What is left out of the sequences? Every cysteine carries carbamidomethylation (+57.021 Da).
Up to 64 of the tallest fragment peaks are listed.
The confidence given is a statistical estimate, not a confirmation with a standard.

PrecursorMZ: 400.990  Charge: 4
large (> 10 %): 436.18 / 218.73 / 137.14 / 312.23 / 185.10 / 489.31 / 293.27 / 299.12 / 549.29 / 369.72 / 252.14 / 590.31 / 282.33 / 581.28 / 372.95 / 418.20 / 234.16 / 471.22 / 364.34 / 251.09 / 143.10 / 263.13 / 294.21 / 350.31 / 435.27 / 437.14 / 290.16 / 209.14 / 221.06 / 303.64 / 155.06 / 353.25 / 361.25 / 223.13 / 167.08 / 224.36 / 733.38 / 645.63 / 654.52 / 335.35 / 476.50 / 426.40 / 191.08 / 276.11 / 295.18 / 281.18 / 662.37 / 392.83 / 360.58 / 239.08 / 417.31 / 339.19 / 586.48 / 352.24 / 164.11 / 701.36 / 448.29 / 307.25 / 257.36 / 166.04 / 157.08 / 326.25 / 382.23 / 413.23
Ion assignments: 155.06 y1; 157.08 b2; 234.16 y2-H2O; 252.14 y2; 276.11 b3-H2O; 418.20 y3; 489.31 y4; 590.31 y5; 654.52 y11++; 701.36 y6-NH3
Top hit: GVHLR(+10)PVNQTAR(+10)PK(+8) (99%)
Modifications: a heavy SILAC label on R5, a heavy SILAC label on R12 and a heavy SILAC label on K14 | Theoretical neutral mass: 1599.9316 Da | Intensity explained: 16% | Bonds covered: 7 of 13 | Protein's organism: Homo sapiens | Order taken from the database: G1-V2, L4-Q9

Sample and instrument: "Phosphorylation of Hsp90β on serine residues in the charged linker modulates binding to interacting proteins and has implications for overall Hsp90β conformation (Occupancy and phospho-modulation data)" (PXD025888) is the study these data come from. Sample source (organism): Homo sapiens. Spectrometer: Orbitrap Fusion. Fragment tolerance: 0.5 m/z.